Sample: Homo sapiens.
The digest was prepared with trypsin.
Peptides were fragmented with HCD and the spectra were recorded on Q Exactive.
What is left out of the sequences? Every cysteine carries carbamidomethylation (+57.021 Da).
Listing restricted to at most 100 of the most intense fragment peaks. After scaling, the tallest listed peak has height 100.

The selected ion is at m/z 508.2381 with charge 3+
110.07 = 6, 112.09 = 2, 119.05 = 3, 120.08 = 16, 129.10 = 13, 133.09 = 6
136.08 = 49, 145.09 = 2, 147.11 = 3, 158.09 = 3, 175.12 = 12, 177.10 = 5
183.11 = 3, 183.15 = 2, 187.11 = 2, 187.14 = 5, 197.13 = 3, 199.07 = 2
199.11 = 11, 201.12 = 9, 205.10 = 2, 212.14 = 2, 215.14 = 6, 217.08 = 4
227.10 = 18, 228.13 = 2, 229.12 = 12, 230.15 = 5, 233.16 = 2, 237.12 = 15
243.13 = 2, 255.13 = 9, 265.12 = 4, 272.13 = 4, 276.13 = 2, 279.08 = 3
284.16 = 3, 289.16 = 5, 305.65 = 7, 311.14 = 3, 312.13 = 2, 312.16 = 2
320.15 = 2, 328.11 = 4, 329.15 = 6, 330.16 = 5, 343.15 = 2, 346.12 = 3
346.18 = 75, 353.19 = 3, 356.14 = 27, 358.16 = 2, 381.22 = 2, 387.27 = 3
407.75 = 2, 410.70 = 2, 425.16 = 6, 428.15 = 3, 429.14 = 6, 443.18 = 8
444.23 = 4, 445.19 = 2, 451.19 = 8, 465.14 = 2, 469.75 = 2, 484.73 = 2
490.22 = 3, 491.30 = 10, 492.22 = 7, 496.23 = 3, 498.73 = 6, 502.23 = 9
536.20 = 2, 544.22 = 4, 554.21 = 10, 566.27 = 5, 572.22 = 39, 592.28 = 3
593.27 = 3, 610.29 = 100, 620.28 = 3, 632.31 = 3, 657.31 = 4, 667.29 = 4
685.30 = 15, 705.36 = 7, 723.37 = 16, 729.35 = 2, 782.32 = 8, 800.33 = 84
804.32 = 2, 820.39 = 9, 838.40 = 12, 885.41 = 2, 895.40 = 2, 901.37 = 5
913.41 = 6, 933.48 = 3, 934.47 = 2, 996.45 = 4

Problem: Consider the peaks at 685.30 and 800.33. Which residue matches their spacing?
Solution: Peak-to-peak difference 115.03; matches aspartate (D), residue mass 115.03.

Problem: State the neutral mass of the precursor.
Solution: A neutral mass of 1521.692 Da follows from (m/z − 1.00728) × 3.

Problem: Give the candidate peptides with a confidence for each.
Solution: PEESELDLTYGNR
Match confidence: very strong

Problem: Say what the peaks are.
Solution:
112.09,Imm-R-NH3
136.08,Imm-Y
145.09,y2^2
158.09,y1-NH3
175.12,y1
187.14,LT-CO internal
197.13,LT-H2O internal
199.07,ES-H2O internal
199.11,a2
201.12,LD-CO internal
215.14,LT internal
217.08,ES internal
227.10,b2
229.12,LD internal
237.12,TY-CO internal
243.13,EL internal
255.13,y4^2
265.12,TY internal
272.13,y2-NH3
289.16,y2
305.65,y5^2
312.16,SEL-H2O internal
329.15,y3-NH3
330.16,SEL internal
346.18,y3
353.19,y6-H2O^2
356.14,b3
358.16,ELD internal
410.70,y7-H2O^2
425.16,b4-H2O
443.18,b4
445.19,SELD internal
492.22,y4-NH3
502.23,precursor-H2O^3
544.22,a5
554.21,b5-H2O
572.22,b5
592.28,y5-H2O
593.27,y5-NH3
610.29,y5
657.31,a6
667.29,b6-H2O
685.30,b6
705.36,y6-H2O
723.37,y6
782.32,b7-H2O
800.33,b7
820.39,y7-H2O
838.40,y7
885.41,a8
895.40,b8-H2O
913.41,b8
933.48,y8-H2O
934.47,y8-NH3
996.45,b9-H2O

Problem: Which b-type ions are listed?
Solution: b2, b3, b4, b5, b6, b7 and b8.

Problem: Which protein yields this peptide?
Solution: Glucose-6-phosphate 1-dehydrogenase (G6PD, P11413), residues 415 to 427.

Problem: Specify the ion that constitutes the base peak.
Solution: m/z: 610.29 | Ion: y5 | Description: the last 5 residues (TYGNR), charge 1+

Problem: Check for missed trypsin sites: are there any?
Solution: No.